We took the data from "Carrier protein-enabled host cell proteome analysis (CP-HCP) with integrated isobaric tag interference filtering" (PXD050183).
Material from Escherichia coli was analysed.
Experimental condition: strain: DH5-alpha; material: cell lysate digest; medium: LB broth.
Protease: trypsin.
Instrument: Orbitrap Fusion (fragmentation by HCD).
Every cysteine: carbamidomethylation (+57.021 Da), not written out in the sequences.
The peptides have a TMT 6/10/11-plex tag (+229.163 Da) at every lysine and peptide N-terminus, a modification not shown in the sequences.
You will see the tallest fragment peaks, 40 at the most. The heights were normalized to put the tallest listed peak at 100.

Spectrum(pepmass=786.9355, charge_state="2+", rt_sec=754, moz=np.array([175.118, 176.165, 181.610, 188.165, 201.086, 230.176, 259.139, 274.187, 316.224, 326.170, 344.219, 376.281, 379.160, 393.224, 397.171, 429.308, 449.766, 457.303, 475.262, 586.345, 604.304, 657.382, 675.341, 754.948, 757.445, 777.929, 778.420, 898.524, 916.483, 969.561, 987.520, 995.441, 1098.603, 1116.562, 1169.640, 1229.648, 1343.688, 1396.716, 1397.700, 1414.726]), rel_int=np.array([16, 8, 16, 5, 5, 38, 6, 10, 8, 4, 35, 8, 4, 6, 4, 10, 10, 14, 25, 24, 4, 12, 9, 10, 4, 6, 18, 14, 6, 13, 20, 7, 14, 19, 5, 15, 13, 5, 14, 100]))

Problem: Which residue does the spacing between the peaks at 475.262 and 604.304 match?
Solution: With a residue mass of 129.043, glutamate (E) matches the gap of 129.042.

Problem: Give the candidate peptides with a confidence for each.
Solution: NLEAQLAEAQTR
Probability: 99%
Runners-up: none close

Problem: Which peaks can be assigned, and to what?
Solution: b1 344.219, y4 475.262, b3 586.345, y9 987.520, y10 1116.562, p-NH3^2+ 778.420, y1 175.118, y11 1229.648, b2 457.303, b8 1098.603, b6 898.524, b7 969.561, b4 657.382, a2 429.308, y6 675.341, a1 316.224, y2-NH3 259.139, y8 916.483, p-H2O^2+ 777.929, int. EA 201.086, b9 1169.640, y5 604.304

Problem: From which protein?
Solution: Protein GrpE (grpE, Q7ABI1), residues 46 to 57.

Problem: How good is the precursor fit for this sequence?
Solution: m/z (calc) = 786.9308; error = +6.0 ppm.